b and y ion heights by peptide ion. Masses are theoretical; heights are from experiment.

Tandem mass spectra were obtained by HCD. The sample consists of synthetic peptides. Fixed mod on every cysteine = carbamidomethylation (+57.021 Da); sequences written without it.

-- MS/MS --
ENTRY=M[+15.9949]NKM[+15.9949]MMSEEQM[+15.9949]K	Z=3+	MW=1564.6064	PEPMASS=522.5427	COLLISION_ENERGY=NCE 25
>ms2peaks
[767.324, 999] [y6]
[680.292, 972] [y5]
[551.249, 599] [y4]
[334.632, 548] [b5++]
[709.793, 477] [y11++]
[652.771, 447] [y10++]
[898.365, 377] [y7]
[147.113, 306] [y1]
[668.256, 300] [b5]
[400.152, 279] [b6++]
[443.668, 196] [b7++]
[384.166, 181] [y6++]
[294.148, 130] [y2]
[508.189, 119] [b8++]
[262.086, 117] [b2]
[572.711, 102] [b9++]
[799.297, 98] [b6]

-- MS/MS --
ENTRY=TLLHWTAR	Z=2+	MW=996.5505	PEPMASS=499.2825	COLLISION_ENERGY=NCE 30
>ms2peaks
[335.675, 999] [y5++]
[533.283, 999] [y4]
[670.342, 939] [y5]
[783.426, 725] [y6]
[215.139, 561] [b2]
[392.217, 544] [y6++]
[347.204, 200] [y3]
[448.759, 125] [y7++]
[175.119, 123] [y1]
[465.282, 122] [b4]
[328.223, 42] [b3]
[246.156, 38] [y2]
[651.361, 31] [b5]
[896.510, 19] [y7]
[752.409, 11] [b6]
[823.446, 8] [b7]

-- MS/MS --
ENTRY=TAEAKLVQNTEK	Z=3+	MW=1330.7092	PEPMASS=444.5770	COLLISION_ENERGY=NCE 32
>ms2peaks
[173.092, 999] [b2]
[718.373, 727] [y6]
[831.457, 715] [y7]
[619.305, 453] [y5]
[480.280, 401] [y8++]
[515.798, 385] [y9++]
[615.838, 354] [y11++]
[147.113, 330] [y1]
[491.246, 323] [y4]
[580.320, 236] [y10++]
[377.203, 192] [y3]
[276.155, 133] [y2]
[959.552, 103] [y8]
[1030.589, 59] [y9]
[302.135, 59] [b3]
[528.788, 33] [b10++]
[373.172, 29] [b4]
[501.267, 16] [b5]
[478.264, 14] [b9++]
[713.419, 14] [b7]
[841.478, 12] [b8]
[955.521, 7] [b9]

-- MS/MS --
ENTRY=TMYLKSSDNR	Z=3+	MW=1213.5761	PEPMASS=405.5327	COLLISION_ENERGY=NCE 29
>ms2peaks
[578.253, 999] [y5]
[706.348, 727] [y6]
[289.162, 627] [y2]
[353.678, 343] [y6++]
[491.751, 255] [y8++]
[819.432, 169] [y7]
[491.221, 157] [y4]
[410.220, 155] [y7++]
[406.205, 128] [b7++]
[233.095, 112] [b2]
[557.271, 75] [y9++]
[175.119, 69] [y1]
[404.189, 46] [y3]
[982.495, 24] [y8]
[396.159, 8] [b3]

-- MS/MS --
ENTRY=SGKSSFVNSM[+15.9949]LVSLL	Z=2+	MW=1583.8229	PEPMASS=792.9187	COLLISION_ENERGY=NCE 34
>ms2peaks
[693.357, 999] [b7]
[245.186, 916] [y2]
[1041.467, 756] [b10]
[594.288, 542] [b6]
[807.400, 510] [b8]
[360.188, 462] [b4]
[521.237, 448] [b10++]
[1154.551, 446] [b11]
[447.220, 435] [b5]
[447.719, 403] [b9++]
[894.432, 357] [b9]
[132.102, 337] [y1]
[273.156, 278] [b3]
[577.779, 228] [b11++]
[332.218, 185] [y3]
[404.203, 168] [b8++]
[1253.620, 153] [b12]
[1340.651, 103] [b13]
[431.286, 58] [y4]

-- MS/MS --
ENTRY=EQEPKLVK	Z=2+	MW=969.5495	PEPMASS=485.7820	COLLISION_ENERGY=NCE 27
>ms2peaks
[584.413, 999] [y5]
[147.113, 654] [y1]
[713.456, 469] [y6]
[258.108, 270] [b2]
[246.181, 212] [y2]
[359.265, 172] [y3]
[824.451, 157] [b7]
[725.383, 123] [b6]
[421.261, 120] [y7++]
[387.151, 96] [b3]
[292.710, 84] [y5++]
[487.360, 69] [y4]
[612.299, 21] [b5]
[357.231, 16] [y6++]

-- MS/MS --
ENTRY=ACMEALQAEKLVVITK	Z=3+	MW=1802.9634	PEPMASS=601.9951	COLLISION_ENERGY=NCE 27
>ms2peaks
[786.955, 999] [y14++]
[721.435, 366] [y13++]
[232.075, 311] [b2]
[656.914, 170] [y12++]
[621.395, 78] [y11++]
[866.970, 73] [y15++]
[147.113, 60] [y1]
[248.160, 44] [y2]
[1000.640, 40] [y9]
[564.853, 39] [y10++]
[361.245, 37] [y3]
[1128.699, 20] [y10]
[363.116, 17] [b3]
[492.158, 12] [b4]

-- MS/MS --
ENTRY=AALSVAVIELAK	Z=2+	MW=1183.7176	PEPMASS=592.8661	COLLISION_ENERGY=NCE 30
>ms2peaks
[743.466, 999] [y7]
[929.567, 858] [y9]
[842.535, 420] [y8]
[672.429, 343] [y6]
[256.166, 191] [b3]
[143.081, 188] [b2]
[1042.651, 170] [y10]
[573.361, 164] [y5]
[343.198, 148] [b4]
[147.113, 120] [y1]
[460.277, 106] [y4]
[218.150, 105] [y2]
[331.234, 87] [y3]
[442.266, 42] [b5]
[421.771, 41] [y8++]
[513.303, 34] [b6]

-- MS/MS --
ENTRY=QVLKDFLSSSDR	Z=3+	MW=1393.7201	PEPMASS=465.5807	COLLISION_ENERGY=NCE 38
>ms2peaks
[551.242, 999] [y5]
[175.119, 393] [y1]
[464.210, 350] [y4]
[377.178, 182] [y3]
[664.326, 135] [y6]
[926.421, 101] [y8]
[811.394, 71] [y7]
[290.146, 37] [y2]
[228.134, 29] [b2]
[527.762, 24] [y9++]
[584.340, 15] [b5]
[731.409, 15] [b6]
[341.218, 15] [b3]
[232.609, 10] [y4++]
[1054.516, 8] [y9]

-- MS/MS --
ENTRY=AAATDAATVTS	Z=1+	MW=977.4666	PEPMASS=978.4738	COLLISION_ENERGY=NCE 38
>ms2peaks
[430.193, 999] [b5]
[214.119, 889] [b3]
[143.081, 769] [b2]
[501.230, 509] [b6]
[315.166, 412] [b4]
[207.098, 168] [y2]
[572.267, 90] [b7]
[673.315, 26] [b8]
[306.166, 8] [y3]

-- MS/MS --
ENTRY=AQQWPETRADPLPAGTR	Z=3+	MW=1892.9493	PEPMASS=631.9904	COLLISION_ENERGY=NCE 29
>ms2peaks
[690.865, 999] [y13++]
[847.934, 575] [y15++]
[783.905, 528] [y14++]
[711.415, 336] [y7]
[200.103, 210] [b2]
[328.162, 180] [b3]
[501.278, 173] [y5]
[577.817, 125] [y11++]
[514.241, 60] [b4]
[251.143, 43] [y5++]
[175.119, 38] [y1]
[642.339, 30] [y12++]
[897.479, 23] [y9]
[1183.549, 16] [b10]
[333.188, 15] [y3]
[826.442, 11] [y8]
[356.211, 10] [y7++]

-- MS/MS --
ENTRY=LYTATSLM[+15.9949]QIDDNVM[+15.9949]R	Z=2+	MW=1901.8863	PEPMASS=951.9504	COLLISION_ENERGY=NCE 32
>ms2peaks
[765.320, 999] [y6]
[277.155, 915] [b2]
[1006.462, 670] [y8]
[1025.497, 641] [b9]
[1153.498, 638] [y9]
[878.404, 585] [y7]
[378.202, 581] [b3]
[535.266, 505] [y4]
[650.293, 488] [y5]
[1353.614, 461] [y11]
[1138.581, 348] [b10]
[1266.582, 282] [y10]
[175.119, 258] [y1]
[1454.661, 252] [y12]
[322.154, 251] [y2]
[577.252, 139] [y9++]
[421.223, 123] [y3]
[1525.698, 106] [y13]
[1626.746, 90] [y14]
[550.287, 87] [b5]
[449.239, 63] [b4]
[637.319, 55] [b6]
[727.834, 47] [y12++]
[750.403, 41] [b7]
[633.794, 40] [y10++]
[897.439, 32] [b8]

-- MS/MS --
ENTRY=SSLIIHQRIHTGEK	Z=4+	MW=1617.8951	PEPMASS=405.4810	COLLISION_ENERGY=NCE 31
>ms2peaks
[553.297, 999] [y9++]
[609.839, 974] [y10++]
[666.381, 510] [y11++]
[369.200, 270] [y9+++]
[484.767, 231] [y8++]
[444.590, 218] [y11+++]
[147.113, 212] [y1]
[406.895, 211] [y10+++]
[175.071, 194] [b2]
[434.225, 169] [y4]
[482.284, 167] [y12+++]
[333.177, 112] [y3]
[968.527, 75] [y8]
[571.283, 69] [y5]
[840.469, 45] [y7]
[684.367, 43] [y6]
[420.738, 40] [y7++]
[511.295, 32] [y13+++]
[276.155, 31] [y2]
[1105.586, 22] [y9]
[722.923, 10] [y12++]
[288.155, 9] [b3]
[286.145, 8] [y5++]